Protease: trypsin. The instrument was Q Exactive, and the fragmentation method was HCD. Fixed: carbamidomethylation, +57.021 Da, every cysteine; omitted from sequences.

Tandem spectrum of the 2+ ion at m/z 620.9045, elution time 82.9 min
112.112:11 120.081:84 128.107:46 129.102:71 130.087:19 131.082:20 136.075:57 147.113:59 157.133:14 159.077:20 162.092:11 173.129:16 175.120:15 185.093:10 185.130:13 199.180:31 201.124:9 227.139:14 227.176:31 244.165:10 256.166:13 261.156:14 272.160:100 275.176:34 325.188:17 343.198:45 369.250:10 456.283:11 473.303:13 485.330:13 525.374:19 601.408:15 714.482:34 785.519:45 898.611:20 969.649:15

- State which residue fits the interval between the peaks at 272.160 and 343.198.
  The peaks are 71.038 apart, matching alanine (A) with residue mass 71.037.

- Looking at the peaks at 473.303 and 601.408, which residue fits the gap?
  The spacing comes out at 128.105. That corresponds to lysine (K), residue mass 128.095.

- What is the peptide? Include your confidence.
  SALALAIKVLNK
Posterior probability: 0.99
Other contenders: none close

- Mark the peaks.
  y1-H2O at 129.102 | y1-NH3 at 130.087 | a2 at 131.082 | y1 at 147.113 | int AL-CO at 157.133 | b2 at 159.077 | int AL at 185.130 | a3 at 244.165 | int ALA at 256.166 | y2 at 261.156 | b3 at 272.160 | b4-H2O at 325.188 | b4 at 343.198 | int ALAL at 369.250 | b5 at 456.283 | y4 at 473.303 | y9^2 at 485.330 | y5 at 601.408 | y6 at 714.482 | y7 at 785.519 | y8 at 898.611 | y9 at 969.649

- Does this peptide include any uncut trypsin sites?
  1, C-terminal to K8.

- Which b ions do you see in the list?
  b2, b3, b4 and b5.

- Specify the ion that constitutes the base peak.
  The m/z 272.160 peak is b3, meaning the first 3 residues (SAL), charge 1+.